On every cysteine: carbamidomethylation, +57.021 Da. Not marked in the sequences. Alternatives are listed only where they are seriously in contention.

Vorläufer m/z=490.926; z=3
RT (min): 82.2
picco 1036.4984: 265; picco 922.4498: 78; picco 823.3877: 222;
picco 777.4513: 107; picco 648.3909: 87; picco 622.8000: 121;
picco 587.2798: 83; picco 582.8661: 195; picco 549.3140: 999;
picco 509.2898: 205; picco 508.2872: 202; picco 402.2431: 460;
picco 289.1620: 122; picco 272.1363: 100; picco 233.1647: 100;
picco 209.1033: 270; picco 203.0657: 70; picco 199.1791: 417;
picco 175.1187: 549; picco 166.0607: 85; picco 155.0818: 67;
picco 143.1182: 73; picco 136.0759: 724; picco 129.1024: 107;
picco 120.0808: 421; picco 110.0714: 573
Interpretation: ILAHNCNVFINR, 99%
Modifications: only the fixed ones
Organism: Caenorhabditis elegans
Observed mass: 1469.756 Da
Marked peaks:
110.0714 immonium H
120.0808 immonium F
175.1187 y1+
199.1791 a2+
209.1033 int AH
272.1363 y2-NH3+
289.1620 y2+
402.2431 y3+
549.3140 b5+
587.2798 y9++
622.8000 y10++
823.3877 b7+
922.4498 b8+
1036.4984 y8+

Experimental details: The sample was obtained from Caenorhabditis elegans. Young adult worms sonicated in PTS buffer; biotinylated proteins enriched on streptavidin agarose; reduced, alkylated, trypsin digested, detergent removed, C18 desalted. Experimental condition: material: whole animals, neuronal proteins labelled by TurboID; genotype: pkc-1(nj3) loss of function; pan-neuronal TurboID; time: young adult; extract: streptavidin-enriched proteins, total peptides. Digested with trypsin. The peptide ions were fragmented by HCD; the mass spectrometer was Q Exactive HF.